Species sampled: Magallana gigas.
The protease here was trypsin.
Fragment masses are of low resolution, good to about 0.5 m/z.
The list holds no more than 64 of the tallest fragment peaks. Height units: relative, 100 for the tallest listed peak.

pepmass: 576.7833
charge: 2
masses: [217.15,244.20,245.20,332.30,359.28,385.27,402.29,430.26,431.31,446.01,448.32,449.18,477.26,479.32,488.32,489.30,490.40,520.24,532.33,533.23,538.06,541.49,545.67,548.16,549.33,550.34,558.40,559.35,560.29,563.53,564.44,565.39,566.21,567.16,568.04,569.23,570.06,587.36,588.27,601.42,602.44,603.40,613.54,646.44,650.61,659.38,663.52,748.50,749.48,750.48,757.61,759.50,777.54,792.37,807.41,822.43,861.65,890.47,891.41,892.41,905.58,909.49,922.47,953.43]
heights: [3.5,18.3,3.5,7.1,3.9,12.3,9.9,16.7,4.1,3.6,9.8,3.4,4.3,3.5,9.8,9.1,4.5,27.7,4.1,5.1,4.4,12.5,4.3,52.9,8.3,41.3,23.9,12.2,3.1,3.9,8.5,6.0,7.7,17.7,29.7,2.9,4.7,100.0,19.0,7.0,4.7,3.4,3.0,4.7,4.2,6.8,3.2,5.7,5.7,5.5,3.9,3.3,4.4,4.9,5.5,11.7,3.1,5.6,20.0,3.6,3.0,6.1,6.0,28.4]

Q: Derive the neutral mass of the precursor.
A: A neutral mass of 1151.552 Da follows from (m/z − 1.00728) × 2.

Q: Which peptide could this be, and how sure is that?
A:
1. ETDGYPFVPK 99%

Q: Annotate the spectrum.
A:
244.20: y2
587.36: y5
807.41: y7
922.47: y8
566.21: b5
909.49: b8
385.27: b4-18
548.16: b5-18
792.37: b7-18
891.41: b8-18
568.04: prec-18^2+
549.33: b5-18 M+1
588.27: y5 M+1
892.41: b8-18 M+1

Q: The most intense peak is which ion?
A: Assignment for m/z 587.36: y5, i.e. the last 5 residues (PFVPK), charge 1+.

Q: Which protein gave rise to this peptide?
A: MH2 domain-containing protein (A0A8W8P4G1), residues 479 to 488 (shared; other genes: 4).